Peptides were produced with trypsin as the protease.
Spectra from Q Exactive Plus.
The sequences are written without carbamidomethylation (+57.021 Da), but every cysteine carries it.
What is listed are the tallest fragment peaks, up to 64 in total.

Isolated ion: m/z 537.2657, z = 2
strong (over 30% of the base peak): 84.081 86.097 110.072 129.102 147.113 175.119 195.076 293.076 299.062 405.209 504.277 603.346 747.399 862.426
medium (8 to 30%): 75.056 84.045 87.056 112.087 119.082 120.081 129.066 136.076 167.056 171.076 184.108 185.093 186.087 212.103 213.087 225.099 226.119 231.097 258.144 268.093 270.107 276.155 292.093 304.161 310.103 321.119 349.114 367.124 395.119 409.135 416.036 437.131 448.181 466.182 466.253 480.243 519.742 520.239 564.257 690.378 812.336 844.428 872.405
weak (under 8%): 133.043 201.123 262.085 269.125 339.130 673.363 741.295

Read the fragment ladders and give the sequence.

Precursor neutral mass is 1072.517 Da (m/z 537.2657, charge state 2+).

The y ions, taken from the C-terminus, build up from water plus a proton (19.018):
y1 175.119: +156.101 = R
y2 304.161: +129.042 = E
y3 405.209: +101.048 = T
y4 504.277: +99.068 = V
y5 603.346: +99.069 = V
y6 690.378: +87.032 = S
y7 747.399: +57.021 = G
y8 862.426: +115.027 = D
Interval from the last y ion to the full peptide (MH+): 211.10 = a gap consistent with N + P

Partial sequence: <gap 211.10>DGSVVTER.

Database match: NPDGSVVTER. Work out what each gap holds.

- NP: calculated 211.096, observed 211.10
The peptide's calculated mass is 1072.515 Da.

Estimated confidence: 0.99
Peaks accounted for:
84.05	immonium E-H2O
87.06	a1
112.09	immonium R-NH3
175.12	y1
184.11	a2
185.09	int PD-CO
195.08	b2-NH3
201.12	int VT
212.10	b2
213.09	int PD
231.10	int TE
270.11	int PDG
304.16	y2
310.10	b3-NH3
367.12	b4-NH3
405.21	y3
480.24	y9++
504.28	y4
603.35	y5
690.38	y6
747.40	y7
862.43	y8